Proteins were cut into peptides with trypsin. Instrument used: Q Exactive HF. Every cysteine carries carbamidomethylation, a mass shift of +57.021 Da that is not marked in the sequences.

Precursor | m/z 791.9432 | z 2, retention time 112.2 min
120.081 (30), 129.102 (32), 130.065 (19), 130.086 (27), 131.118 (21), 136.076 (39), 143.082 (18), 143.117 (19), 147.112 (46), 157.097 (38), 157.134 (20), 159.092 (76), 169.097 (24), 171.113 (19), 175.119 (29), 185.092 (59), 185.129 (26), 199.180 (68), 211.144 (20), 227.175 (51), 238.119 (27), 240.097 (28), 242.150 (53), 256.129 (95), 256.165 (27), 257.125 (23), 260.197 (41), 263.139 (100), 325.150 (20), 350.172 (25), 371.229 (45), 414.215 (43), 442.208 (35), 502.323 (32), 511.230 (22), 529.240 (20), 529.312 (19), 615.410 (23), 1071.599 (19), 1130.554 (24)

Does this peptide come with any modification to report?
No reportable modification.

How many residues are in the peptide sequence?
Residues: 14.

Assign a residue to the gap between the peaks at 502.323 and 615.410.
gap=113.087; residue=leucine or isoleucine (L/I); residue mass=113.084

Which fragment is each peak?
147.112 = y1 +K | 260.197 = y2 +L | 502.323 = y4 +IE | 615.410 = y5 +L | 1071.599 = y9 | 143.082 = b2 +AA | 256.165 = b3 +L | 129.102 = y1-H2O | 130.086 = y1-NH3 | 371.229 = y3-H2O

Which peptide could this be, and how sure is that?
1) AALQQAEQQLIELK (very high, 99%)

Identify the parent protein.
HlyD-family secretion protein (PMI3432, B4F2J9, Proteus mirabilis), residues 181 to 194.